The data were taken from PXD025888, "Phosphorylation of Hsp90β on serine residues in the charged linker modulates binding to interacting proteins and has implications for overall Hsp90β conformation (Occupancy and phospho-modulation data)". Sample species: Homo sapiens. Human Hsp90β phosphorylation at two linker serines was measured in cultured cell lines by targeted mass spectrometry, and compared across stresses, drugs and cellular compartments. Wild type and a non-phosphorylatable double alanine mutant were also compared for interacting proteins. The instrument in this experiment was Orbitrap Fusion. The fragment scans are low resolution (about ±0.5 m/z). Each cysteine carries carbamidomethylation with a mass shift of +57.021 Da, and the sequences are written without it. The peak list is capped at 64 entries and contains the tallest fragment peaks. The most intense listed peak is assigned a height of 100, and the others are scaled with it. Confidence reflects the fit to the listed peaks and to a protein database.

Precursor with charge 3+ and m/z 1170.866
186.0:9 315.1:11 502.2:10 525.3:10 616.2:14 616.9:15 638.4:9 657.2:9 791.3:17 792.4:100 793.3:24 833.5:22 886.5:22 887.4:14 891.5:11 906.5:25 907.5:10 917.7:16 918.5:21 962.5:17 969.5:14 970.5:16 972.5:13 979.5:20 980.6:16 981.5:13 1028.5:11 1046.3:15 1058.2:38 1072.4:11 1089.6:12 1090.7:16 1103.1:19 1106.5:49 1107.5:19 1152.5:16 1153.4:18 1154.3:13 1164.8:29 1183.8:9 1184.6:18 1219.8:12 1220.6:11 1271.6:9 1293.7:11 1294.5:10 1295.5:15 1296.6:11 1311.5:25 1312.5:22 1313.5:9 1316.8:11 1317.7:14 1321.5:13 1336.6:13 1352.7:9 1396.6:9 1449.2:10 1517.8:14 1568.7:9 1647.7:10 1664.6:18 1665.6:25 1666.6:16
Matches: unassigned